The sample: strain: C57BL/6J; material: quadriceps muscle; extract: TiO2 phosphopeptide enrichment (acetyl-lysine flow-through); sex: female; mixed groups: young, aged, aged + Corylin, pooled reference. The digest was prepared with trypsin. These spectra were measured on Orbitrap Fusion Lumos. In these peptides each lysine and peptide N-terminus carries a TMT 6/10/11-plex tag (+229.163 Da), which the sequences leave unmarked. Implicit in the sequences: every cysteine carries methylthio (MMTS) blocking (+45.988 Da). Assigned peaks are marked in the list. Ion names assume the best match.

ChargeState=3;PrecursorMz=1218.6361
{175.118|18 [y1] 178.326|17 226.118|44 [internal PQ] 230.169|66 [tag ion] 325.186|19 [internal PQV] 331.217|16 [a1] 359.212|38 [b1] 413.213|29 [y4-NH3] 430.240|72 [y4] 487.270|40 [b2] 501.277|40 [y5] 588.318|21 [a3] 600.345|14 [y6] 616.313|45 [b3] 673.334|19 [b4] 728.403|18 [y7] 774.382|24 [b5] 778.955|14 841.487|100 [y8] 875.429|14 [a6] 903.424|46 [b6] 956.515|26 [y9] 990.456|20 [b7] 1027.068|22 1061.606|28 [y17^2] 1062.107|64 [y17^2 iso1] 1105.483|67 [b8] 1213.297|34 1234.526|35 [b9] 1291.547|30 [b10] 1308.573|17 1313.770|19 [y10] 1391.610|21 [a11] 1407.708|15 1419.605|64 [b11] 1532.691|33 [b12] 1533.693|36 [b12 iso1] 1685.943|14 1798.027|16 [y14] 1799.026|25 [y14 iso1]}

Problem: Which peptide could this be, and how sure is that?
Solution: EQEGTESDEGQLPQVLEELKDLQVAPGTR
Conf.: near certain, 99%

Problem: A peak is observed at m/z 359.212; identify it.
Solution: m/z: 359.212 | Ion: b1 | Description: the first residue (E), charge 1+

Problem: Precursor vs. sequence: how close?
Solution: Theoretical m/z = 1218.6352, thus error = +0.7 ppm.

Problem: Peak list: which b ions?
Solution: b1, b2, b3, b4, b5, b6, b7, b8, b9, b10, b11 and b12.

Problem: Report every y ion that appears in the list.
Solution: y1, y4, y5, y6, y7, y8, y9, y10, y14 and y17.